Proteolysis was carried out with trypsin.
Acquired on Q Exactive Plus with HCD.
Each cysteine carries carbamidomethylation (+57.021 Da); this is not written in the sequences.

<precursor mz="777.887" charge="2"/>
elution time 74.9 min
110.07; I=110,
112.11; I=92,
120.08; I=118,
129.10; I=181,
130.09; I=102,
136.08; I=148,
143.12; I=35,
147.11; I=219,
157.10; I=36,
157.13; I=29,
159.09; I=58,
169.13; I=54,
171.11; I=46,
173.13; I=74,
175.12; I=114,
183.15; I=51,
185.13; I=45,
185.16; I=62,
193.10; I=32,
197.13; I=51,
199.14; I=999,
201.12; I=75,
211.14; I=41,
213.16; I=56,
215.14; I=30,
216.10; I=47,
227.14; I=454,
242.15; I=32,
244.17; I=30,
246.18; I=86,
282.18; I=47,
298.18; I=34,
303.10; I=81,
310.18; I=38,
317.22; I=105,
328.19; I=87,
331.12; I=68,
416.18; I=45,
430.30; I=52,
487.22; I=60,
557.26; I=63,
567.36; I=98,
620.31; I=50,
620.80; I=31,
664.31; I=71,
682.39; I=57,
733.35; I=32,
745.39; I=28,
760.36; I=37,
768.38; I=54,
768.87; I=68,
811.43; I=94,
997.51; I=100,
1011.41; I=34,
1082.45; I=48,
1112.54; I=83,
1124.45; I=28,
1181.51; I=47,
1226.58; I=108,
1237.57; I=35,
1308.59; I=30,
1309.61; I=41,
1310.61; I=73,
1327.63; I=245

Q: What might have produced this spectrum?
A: {"NLTNDWEDHLAVK": "99%"}

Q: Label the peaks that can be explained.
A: 147.11 [y1 +K], 246.18 [y2 +V], 317.22 [y3 +A], 430.30 [y4 +L], 567.36 [y5 +H], 682.39 [y6 +D], 811.43 [y7 +E], 997.51 [y8 +W], 1112.54 [y9 +D], 1226.58 [y10 +N], 1327.63 [y11 +T], 129.10 [y1-H2O], 130.09 [y1-NH3], 1310.61 [y11-NH3], 768.87 [parent-H2O²⁺], 331.12 [int(TND)], 110.07 [Imm-H], 159.09 [Imm-W]

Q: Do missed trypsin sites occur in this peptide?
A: No missed sites.